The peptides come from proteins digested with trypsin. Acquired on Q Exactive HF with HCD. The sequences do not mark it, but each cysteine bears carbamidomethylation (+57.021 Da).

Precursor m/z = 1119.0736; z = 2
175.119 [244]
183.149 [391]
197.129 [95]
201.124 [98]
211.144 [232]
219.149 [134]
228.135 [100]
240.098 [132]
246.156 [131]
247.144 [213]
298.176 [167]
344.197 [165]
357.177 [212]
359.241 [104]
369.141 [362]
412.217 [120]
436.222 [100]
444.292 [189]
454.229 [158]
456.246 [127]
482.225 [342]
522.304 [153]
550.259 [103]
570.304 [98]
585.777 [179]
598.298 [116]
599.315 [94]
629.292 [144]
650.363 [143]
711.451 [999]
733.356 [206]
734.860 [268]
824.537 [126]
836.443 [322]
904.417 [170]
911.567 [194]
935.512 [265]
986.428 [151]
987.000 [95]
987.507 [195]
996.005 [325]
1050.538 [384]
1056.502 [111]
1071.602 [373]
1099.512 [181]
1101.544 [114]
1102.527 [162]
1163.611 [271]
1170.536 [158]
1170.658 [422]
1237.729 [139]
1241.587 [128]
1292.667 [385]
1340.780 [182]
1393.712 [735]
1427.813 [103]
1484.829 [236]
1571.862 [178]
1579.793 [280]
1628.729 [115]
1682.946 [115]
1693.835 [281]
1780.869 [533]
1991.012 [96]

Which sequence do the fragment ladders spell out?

Taking the precursor at m/z 1119.0736 with its charge of 2+, we get a neutral mass of 2236.133 Da.

y ladder (C-terminus first), start = water + proton (19.018):
y1 175.119: +156.101 = R
y2 246.156: +71.037 = A
y3 359.241: +113.085 = L/I
y4 522.304: +163.063 = Y
y5 650.363: +128.059 = Q
y6 836.443: +186.080 = W
y7 935.512: +99.069 = V
y8 1050.538: +115.026 = D
y9 1163.611: +113.073 = L/I
y10 1292.667: +129.056 = E
y11 1393.712: +101.045 = T
y12 1579.793: +186.081 = W
y13 1693.835: +114.042 = N
y14 1780.869: +87.034 = S
y16 1991.012: +210.143 = a gap (could be L/I + P, in either order)
Subtracting the last y ion from MH+: 246.13 = a gap (could be F + V, in either order)

b ions read from the N-terminal end; the starting point is a proton (1.007):
b2 247.144: +246.137 = a gap (could be F + V, in either order)
b3 344.197: +97.053 = P

Between the cleavages of b 344.197 and y 1780.869, by the precursor mass: 113.08 = L/I

Together the steps give <gap 246.137>PLSNWTELDVWQYLAR, with each open stretch written as its mass. I and L are not distinguished.

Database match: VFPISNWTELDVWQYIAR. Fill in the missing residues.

VF weighs 246.137, for the gap of 246.137.
Whole peptide: calculated 2236.132 Da, measured 2236.133.

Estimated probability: 0.99
Interpreted peaks: y(11) (1393.712), y(14) (1780.869), PI-CO internal (183.149), y(10) (1292.667), y(8) (1050.538), y(16) 2+ (996.005), y(6) (836.443), y(13) (1693.835), y(12) (1579.793), y(9) (1163.611), y(7) (935.512), y(1) (175.119), PI internal (211.144), b(2) (247.144), y(16)-H2O 2+ isotope (987.507), PIS internal (298.176), b(3) (344.197), y(4) (522.304), y(5) (650.363), a(2) (219.149), y(2) (246.156), PISN internal (412.217), PISNW internal (598.298), y(3) (359.241), IS internal (201.124), y(16) (1991.012), y(16)-H2O 2+ (987.000)